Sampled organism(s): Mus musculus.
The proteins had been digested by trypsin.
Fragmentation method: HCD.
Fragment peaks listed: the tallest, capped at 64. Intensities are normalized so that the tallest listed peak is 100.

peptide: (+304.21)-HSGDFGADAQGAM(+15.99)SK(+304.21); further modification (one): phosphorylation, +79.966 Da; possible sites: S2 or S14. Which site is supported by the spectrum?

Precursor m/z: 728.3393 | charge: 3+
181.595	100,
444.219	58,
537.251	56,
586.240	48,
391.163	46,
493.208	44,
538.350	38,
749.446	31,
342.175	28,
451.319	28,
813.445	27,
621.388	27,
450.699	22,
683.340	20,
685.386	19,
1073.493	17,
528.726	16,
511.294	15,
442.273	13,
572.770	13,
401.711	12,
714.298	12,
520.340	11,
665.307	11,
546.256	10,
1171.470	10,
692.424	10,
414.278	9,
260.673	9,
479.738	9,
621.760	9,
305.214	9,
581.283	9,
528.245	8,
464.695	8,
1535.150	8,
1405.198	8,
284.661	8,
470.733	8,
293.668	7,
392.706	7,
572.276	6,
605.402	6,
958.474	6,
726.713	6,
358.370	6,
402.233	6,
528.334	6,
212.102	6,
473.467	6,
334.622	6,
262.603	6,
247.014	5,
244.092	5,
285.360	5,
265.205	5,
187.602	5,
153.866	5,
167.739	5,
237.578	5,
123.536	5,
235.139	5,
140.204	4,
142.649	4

The site that agrees with b4++ at 391.163, b6++ at 493.208 and b8++ at 586.240 is S2 and not S14. It sits on S2: (+304.21)-HS(+79.97)GDFGADAQGAM(+15.99)SK(+304.21).

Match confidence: 0.99
Peak identities:
- 451.319: y1+
- 538.350: y2+
- 685.386: y3+
- 813.445: y5+
- 442.273: b1+
- 391.163: b4++
- 464.695: b5++
- 493.208: b6++
- 528.726: b7++
- 1171.470: b8+
- 586.240: b8++
- 621.760: b9++
- 714.298: b11++
- 520.340: y2-H2O+
- 260.673: y2-H2O++
- 621.388: y3-CH4SO+
- 692.424: y4-CH4SO+
- 749.446: y5-CH4SO+
- 511.294: b2-H3PO4+
- 284.661: b3-H3PO4++
- 683.340: b4-H3PO4+
- 342.175: b4-H3PO4++
- 444.219: b6-H3PO4++
- 958.474: b7-H3PO4+
- 479.738: b7-H3PO4++
- 1073.493: b8-H3PO4+
- 537.251: b8-H3PO4++
- 572.770: b9-H3PO4++
- 665.307: b11-H3PO4++
- 414.278: a1+
- 244.092: internal GAD
- 305.214: whole tag